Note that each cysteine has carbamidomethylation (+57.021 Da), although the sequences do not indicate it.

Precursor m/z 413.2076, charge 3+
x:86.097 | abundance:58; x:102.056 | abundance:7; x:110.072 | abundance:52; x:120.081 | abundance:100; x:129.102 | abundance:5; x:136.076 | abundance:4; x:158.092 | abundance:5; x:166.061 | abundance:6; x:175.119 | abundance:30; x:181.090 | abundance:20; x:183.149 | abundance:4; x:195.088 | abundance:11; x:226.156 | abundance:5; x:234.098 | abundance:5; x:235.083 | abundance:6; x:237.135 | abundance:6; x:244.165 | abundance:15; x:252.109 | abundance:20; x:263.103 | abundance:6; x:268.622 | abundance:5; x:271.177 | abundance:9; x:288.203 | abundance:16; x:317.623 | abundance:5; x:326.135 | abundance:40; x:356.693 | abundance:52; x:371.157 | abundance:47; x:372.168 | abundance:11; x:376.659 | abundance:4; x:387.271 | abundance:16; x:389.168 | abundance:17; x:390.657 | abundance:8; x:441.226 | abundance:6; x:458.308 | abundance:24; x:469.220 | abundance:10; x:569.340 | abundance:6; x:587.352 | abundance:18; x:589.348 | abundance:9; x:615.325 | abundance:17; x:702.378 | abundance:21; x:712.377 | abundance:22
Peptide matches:
* HNHFDEAVLR	99%
Theoretical neutral mass: 1236.6000 Da
Precursor mass error: +0.8 ppm
Cleavages seen: 8 of 9
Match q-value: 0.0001
Protein match: Tetratricopeptide repeat protein (MXAN_4870, Q1D2U5)
Position in protein: 634-643
Taxon: Myxococcus xanthus
Measured neutral mass: 1236.601 Da
Order not shown by the fragments: H1-N2
Peak identities: 175.119 -> y1; 288.203 -> y2; 387.271 -> y3; 458.308 -> y4; 587.352 -> y5; 702.378 -> y6; 252.109 -> b2; 389.168 -> b3; 195.088 -> b3(2+); 268.622 -> b4(2+); 326.135 -> b5(2+); 390.657 -> b6(2+); 158.092 -> y1-NH3; 271.177 -> y2-NH3; 569.340 -> y5-H2O; 234.098 -> b2-H2O; 235.083 -> b2-NH3; 371.157 -> b3-H2O; 317.623 -> b5-NH3(2+); 263.103 -> internal-FD; 86.097 -> imm. L/I; 102.056 -> imm. E; 110.072 -> imm. H; 120.081 -> imm. F

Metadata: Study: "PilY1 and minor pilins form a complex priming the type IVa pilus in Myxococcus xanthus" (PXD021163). Sample species: Myxococcus xanthus DK 1622. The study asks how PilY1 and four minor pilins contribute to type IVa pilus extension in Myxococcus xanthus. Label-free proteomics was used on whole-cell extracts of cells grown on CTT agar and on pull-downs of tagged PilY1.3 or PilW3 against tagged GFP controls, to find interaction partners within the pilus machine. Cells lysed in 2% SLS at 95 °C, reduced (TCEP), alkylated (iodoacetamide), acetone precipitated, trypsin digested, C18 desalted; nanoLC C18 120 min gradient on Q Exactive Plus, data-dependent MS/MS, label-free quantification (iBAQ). The sample: strain: DK1622 derivative. Protease for the digest: trypsin.